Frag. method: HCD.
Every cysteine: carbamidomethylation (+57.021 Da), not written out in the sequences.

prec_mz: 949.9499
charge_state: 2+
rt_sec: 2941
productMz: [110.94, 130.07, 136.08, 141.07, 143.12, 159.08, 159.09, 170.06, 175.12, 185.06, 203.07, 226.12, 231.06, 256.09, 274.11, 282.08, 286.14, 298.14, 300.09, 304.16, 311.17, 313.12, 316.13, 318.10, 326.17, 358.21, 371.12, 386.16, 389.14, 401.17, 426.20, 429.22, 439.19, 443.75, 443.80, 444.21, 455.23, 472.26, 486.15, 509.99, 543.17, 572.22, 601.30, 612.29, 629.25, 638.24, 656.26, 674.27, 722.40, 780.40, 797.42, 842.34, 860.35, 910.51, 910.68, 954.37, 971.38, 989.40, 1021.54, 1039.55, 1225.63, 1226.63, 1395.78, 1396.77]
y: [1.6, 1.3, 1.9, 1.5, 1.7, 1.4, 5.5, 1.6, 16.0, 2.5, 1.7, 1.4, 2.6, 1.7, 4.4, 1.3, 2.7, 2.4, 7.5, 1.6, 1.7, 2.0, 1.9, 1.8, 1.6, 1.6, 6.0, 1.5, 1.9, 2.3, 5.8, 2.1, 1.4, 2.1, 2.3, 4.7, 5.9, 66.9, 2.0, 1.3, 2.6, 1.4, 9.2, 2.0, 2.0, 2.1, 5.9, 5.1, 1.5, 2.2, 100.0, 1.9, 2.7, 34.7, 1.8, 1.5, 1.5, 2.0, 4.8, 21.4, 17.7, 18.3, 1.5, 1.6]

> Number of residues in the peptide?
It has 17 residues.

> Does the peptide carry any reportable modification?
None to report.

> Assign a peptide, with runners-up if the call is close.
DDSADGLWELPVEPAER
Confidence: 99%

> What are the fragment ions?
m/z 175.12: y1
m/z 304.16: y2
m/z 472.26: y4
m/z 601.30: y5
m/z 797.42: y7
m/z 910.51: y8
m/z 1039.55: y9
m/z 1225.63: y10
m/z 231.06: b2
m/z 318.10: b3
m/z 389.14: b4
m/z 674.27: b7
m/z 860.35: b8
m/z 989.40: b9
m/z 455.23: y4-NH3
m/z 780.40: y7-NH3
m/z 1021.54: y9-H2O
m/z 300.09: b3-H2O
m/z 371.12: b4-H2O
m/z 486.15: b5-H2O
m/z 543.17: b6-H2O
m/z 656.26: b7-H2O
m/z 842.34: b8-H2O
m/z 971.38: b9-H2O
m/z 203.07: a2
m/z 141.07: int(SA-H2O)
m/z 159.08: int(SA)
m/z 256.09: int(DSA-H2O)
m/z 274.11: int(DSA)
m/z 286.14: int(DGL)
m/z 298.14: int(EPA)
m/z 316.13: int(WE)
m/z 326.17: int(PVE)
m/z 429.22: int(LWE)
m/z 159.09: W immonium
m/z 1226.63: y10+i

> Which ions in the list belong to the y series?
y1, y2, y4, y5, y7, y8, y9 and y10.

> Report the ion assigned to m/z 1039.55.
Assignment for m/z 1039.55: y9, i.e. the last 9 residues (ELPVEPAER), charge 1+.

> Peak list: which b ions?
b2, b3, b4, b7, b8 and b9.

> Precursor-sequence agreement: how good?
The theoretical m/z is 949.9420, which gives an error of +8.3 ppm.